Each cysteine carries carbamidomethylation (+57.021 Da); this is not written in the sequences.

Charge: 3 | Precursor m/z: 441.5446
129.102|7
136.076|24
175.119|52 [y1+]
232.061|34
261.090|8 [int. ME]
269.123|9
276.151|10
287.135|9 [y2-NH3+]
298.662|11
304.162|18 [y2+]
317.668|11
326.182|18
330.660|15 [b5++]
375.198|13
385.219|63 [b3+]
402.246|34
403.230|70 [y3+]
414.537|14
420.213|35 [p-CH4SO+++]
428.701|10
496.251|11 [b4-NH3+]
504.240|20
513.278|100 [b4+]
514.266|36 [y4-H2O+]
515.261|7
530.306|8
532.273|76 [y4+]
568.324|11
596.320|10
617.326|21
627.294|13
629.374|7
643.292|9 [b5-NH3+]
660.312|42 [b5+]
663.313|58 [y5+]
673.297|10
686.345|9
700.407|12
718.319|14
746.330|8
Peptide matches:
  RLDQM[Oxidation]MEVER [confident]
Calculated monoisotopic mass: 1321.6119 Da | Mass error: +0.1 ppm | Intensity explained: 64% | Protein match: Cilia- and flagella-associated protein 45 (CFAP45, Q9UL16) | Species: Homo sapiens | Neutral mass: 1321.612 Da | Order taken from the database: R1-D3

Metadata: Biological source: Homo sapiens. Proteolytic enzyme: trypsin. Fragmentation was carried out by HCD.